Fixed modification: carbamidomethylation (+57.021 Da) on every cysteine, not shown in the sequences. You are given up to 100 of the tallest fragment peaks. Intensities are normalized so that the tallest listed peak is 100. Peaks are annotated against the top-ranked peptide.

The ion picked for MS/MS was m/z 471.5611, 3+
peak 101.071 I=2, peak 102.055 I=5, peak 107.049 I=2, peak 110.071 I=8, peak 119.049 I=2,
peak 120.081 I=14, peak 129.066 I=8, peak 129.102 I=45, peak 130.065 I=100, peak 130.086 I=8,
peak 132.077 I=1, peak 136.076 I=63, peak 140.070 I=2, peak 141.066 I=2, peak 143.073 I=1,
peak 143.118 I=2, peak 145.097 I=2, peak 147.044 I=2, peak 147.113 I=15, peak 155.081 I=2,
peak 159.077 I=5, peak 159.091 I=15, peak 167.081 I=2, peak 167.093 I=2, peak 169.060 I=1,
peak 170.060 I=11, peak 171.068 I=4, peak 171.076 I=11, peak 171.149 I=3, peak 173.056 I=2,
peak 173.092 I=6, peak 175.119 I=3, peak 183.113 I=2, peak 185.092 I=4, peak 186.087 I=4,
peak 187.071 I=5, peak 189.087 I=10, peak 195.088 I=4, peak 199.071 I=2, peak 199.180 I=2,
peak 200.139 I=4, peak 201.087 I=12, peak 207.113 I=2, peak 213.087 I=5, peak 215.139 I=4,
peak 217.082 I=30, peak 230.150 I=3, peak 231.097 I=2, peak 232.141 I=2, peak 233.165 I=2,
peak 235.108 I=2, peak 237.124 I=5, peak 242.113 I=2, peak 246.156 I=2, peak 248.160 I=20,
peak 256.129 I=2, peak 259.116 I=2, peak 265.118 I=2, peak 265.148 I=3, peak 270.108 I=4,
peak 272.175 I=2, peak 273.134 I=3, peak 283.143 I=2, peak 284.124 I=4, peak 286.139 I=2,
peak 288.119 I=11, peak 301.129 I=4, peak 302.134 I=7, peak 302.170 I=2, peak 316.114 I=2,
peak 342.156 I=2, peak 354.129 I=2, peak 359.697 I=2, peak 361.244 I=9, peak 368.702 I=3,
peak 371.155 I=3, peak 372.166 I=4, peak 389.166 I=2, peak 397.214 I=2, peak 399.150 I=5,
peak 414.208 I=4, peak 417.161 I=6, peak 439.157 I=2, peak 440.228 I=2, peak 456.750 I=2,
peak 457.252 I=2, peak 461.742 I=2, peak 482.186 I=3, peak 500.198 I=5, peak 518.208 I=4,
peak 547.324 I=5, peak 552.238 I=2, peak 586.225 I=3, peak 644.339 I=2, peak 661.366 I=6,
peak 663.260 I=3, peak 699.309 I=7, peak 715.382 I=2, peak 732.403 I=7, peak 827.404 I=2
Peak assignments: {"y(1) +K": 147.113, "y(2) +T": 248.160, "y(3) +L": 361.244, "y(4) +W": 547.324, "y(5) +N": 661.366, "y(6) +A": 732.403, "b(2) +TD": 217.082, "b(3) +A": 288.119, "b(4) +E": 417.161, "b(5) +T": 518.208, "y(1)-H2O": 129.102, "y(1)-NH3": 130.086, "y(2)-H2O": 230.150, "y(5)-NH3": 644.339, "y(6)-NH3": 715.382, "b(2)-H2O": 199.071, "b(3)-H2O": 270.108, "b(4)-H2O": 399.150, "b(5)-H2O": 500.198, "b(6)-H2O": 663.260, "a(2)": 189.087, "a(4)": 389.166, "internal-AET-H2O": 284.124, "internal-AET": 302.134, "internal-DAE": 316.114, "internal-ANW": 372.166, "E immonium": 102.055, "Y immonium": 136.076, "W immonium": 159.091}
Call: TDAETYANWLTK (99%)
Calculated monoisotopic mass: 1411.6620 Da; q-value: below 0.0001; Source protein: Exported protein (VSAL_II0821, B6ES89); Residues: 494-505; Species: Aliivibrio salmonicida; Order taken from the database: T1-D2

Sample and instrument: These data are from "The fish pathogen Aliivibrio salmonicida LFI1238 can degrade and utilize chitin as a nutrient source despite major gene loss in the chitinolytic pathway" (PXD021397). The sample comes from Aliivibrio salmonicida LFI1238. Cleaved with trypsin. The fragmentation method was HCD, and the measurements were made on Q Exactive.